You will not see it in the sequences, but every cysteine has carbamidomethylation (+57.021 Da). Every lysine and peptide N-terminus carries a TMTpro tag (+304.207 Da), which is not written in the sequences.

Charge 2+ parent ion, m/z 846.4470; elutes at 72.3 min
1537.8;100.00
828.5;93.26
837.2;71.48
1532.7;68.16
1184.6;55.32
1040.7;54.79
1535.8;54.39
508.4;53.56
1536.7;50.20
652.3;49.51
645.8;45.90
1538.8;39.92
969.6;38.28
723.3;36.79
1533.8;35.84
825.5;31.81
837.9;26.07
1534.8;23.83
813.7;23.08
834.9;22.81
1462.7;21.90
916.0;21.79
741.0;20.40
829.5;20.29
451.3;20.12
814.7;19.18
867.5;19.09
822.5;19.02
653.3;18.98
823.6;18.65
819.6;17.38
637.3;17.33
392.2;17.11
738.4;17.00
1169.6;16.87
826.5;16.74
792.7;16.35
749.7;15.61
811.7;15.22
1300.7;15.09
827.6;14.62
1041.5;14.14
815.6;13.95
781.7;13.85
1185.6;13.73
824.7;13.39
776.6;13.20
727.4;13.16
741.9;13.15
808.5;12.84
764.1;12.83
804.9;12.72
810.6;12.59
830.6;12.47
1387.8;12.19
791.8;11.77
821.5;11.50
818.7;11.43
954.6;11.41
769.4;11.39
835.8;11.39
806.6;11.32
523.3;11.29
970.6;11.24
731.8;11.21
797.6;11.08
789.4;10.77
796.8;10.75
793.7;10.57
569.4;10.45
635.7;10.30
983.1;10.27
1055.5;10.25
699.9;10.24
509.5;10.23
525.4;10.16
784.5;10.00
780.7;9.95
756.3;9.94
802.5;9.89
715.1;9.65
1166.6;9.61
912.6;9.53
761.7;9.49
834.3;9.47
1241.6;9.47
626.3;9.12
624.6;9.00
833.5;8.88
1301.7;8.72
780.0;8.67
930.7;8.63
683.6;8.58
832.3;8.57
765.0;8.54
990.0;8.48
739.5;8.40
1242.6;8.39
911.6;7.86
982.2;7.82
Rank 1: SMEAGSSTEGK
Probability correct: 0.99
Other possibilities: none in contention
Modifications: only the fixed ones
Mass error: +6.0 ppm
Bond coverage: 10 of 10
From protein: Solute carrier family 23 member 2 (SLC23A2, Q9UGH3)
Position in protein: 12-22
Observed mass: 1690.879 Da
Stretches of unproven order: none
Ions assigned: b1 at 392.2 | y1 at 451.3 | y2 at 508.4 | y2 M+1 at 509.5 | b2 at 523.3 | y3 at 637.3 | b3 at 652.3 | b3 M+1 at 653.3 | b4 at 723.3 | y4 at 738.4 | y4 M+1 at 739.5 | y5 at 825.5 | y5 M+1 at 826.5 | parent-H2O++ at 837.2 | b6 at 867.5 | y6 at 912.6 | y7 at 969.6 | y7 M+1 at 970.6 | y8 at 1040.7 | y8 M+1 at 1041.5 | b8 at 1055.5 | b9-H2O at 1166.6 | y9 at 1169.6 | b9 at 1184.6 | b9 M+1 at 1185.6 | b10 at 1241.6 | b10 M+1 at 1242.6 | y10 at 1300.7 | y10 M+1 at 1301.7

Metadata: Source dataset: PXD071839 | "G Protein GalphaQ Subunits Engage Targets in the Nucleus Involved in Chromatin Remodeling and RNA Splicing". Source species: Homo sapiens. The sample: strain: HEK293A; material: cells; extract: streptavidin pulldown of biotinylated proteins; multiplexed conditions: Galphaq(Q209L)-TurboID, Galphaq(wild type)-TurboID, TurboID-CaaX control. Digestion enzyme: trypsin. The mass spectrometer used was Orbitrap Fusion, with CID as the fragmentation method. Fragment m/z values are accurate only to about 0.5.